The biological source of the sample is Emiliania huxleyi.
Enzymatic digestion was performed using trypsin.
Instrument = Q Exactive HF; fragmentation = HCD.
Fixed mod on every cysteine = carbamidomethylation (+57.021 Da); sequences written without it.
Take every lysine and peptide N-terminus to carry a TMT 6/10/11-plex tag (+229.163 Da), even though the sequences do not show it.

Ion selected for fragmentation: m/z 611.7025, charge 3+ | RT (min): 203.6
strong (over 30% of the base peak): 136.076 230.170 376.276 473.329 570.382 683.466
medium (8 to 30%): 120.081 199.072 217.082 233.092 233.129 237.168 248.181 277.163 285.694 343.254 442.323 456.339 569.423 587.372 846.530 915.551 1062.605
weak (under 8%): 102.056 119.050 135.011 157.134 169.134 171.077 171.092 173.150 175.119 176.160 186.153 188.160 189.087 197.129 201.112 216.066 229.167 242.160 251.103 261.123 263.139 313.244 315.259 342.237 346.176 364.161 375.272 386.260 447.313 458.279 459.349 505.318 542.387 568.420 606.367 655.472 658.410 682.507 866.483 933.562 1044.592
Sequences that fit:
#1 LVQLYSELANPK (0.99)
Modifications: only the fixed ones | Calculated monoisotopic mass: 1832.0813 Da | Mass error: +2.4 ppm | Share of listed intensity explained: 71% | Cleavages seen: 11 of 11 | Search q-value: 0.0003 | Neutral mass: 1832.086 Da | Residues whose order the peaks leave open: none
Peak annotations: y(2) 473.329, tag ion 230.170, immonium Y 136.076, b(3) 570.382, y(1) 376.276, b(4) 683.466, b(2) 442.323, b(1) 343.254, y(2)++ 237.168, internal YS-H2O 233.092, internal SE-H2O 199.072, internal SE 217.082, b(5) 846.530, b(6)-H2O 915.551, y(3) 587.372, b(7) 1062.605, a(1) 315.259, y(4) 658.410, immonium E 102.056, a(4) 655.472, a(3) 542.387, b(6) 933.562, internal YS 251.103, b(7)-H2O 1044.592, internal SE-CO 189.087